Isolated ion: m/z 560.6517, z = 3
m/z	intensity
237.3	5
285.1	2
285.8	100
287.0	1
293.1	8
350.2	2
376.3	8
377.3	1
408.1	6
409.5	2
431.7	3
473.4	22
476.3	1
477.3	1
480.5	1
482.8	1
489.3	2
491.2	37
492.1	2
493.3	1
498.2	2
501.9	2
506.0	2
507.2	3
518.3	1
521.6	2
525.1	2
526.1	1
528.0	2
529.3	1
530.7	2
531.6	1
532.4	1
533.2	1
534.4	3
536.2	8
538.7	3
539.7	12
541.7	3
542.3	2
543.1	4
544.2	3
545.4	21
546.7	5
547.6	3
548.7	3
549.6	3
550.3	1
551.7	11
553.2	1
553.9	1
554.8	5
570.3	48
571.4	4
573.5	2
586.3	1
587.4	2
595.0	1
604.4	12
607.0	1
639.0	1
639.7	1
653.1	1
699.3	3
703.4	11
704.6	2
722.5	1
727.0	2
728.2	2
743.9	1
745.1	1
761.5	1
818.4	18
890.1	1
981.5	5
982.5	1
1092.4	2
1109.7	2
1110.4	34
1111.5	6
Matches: {"[TMT6plex]-VFQVDYEPPK[TMT6plex]": 0.99}
Chemical formula: C74[13C]8H124N14[15N]2O21 | Precursor error: -0.2 ppm | Share of listed intensity explained: 67% | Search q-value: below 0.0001 | Protein: Double zinc ribbon and ankyrin repeat-containing protein 1 (Dzank1, Q8C008) | Residues: 99-108 | Species: Mus musculus | Measured neutral mass: 1678.933 Da | Order taken from the database: V1-Q3
Identified fragments:
376.3 → y1
473.4 → y2
237.3 → y2^2
570.3 → y3
285.8 → y3^2
699.3 → y4
350.2 → y4^2
431.7 → y5^2
489.3 → y6^2
538.7 → y7^2
703.4 → b4
818.4 → b5
981.5 → b6
491.2 → b6^2
1110.4 → b7
604.4 → b8^2 or b3
554.8 → p-H2O^3
377.3 → y1+i
571.4 → y3+i
704.6 → b4+i
982.5 → b6+i
1111.5 → b7+i

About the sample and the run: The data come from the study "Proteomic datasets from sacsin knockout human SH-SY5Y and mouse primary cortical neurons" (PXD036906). Biological source: Mus musculus. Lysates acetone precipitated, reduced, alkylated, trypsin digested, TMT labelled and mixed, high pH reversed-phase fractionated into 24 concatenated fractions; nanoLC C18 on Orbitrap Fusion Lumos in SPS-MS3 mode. Proteolysis was carried out with trypsin. Fragmentation was done with CID. The fragment scans are low resolution (about ±0.5 m/z).